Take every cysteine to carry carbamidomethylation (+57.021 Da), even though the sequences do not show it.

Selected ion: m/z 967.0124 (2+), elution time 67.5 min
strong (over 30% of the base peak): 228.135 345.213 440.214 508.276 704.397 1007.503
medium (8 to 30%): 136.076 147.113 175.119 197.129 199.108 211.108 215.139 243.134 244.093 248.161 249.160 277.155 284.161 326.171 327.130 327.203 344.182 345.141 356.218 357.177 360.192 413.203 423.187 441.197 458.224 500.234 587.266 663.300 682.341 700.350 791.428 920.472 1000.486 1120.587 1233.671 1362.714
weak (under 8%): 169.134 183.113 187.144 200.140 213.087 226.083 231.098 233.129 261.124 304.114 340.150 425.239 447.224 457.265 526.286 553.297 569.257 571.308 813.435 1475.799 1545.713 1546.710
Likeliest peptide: INETLELLSESPVYPTK (secure, 99%)
Formula: C87H141N19O30 | Theoretical neutral mass: 1932.0092 Da | Mass error: +0.6 ppm | Intensity explained: 88% | Cleavages seen: 14 of 16 | Protein: Titin (TTN, Q8WZ42) | Position in protein: 3477-3493 | Neutral mass: 1932.010 Da
Peak labels:
mz,ion
136.076,imm Y
147.113,y1
169.134,int PV-CO
187.144,int TL-CO
197.129,int PV
199.108,int PT
200.140,a2
211.108,b2-NH3
213.087,int ET-H2O
215.139,int TL
226.083,int NE-H2O
228.135,b2
231.098,int ET
233.129,int YP-CO
243.134,int LE
244.093,int NE
248.161,y2
261.124,int YP
284.161,int SPV
304.114,int SES
326.171,int ETL-H2O
327.130,int NET-H2O
327.203,y3-H2O
340.150,b3-NH3
344.182,int ETL
345.141,int NET
345.213,y3
356.218,int LEL
357.177,b3
360.192,int PVY
413.203,int ESPV
440.214,b4-H2O
441.197,b4-NH3
447.224,int SPVY
457.265,int TLEL
458.224,b4
508.276,y4
553.297,b5-H2O
571.308,b5
682.341,b6-H2O
700.350,b6
704.397,y6
791.428,y7
813.435,b7
920.472,y8
1007.503,y9
1120.587,y10
1233.671,y11
1362.714,y12
1475.799,y13

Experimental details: Sample from Homo sapiens. Recorded for this sample: clinical group: histologically normal; time: fetal; material: heart; extract: SDS-PAGE gel protein fractionation; method: gel fractionation, LTQ Orbitrap Velos; fraction: 01. The digest was prepared with trypsin. Fragment ions were generated by HCD.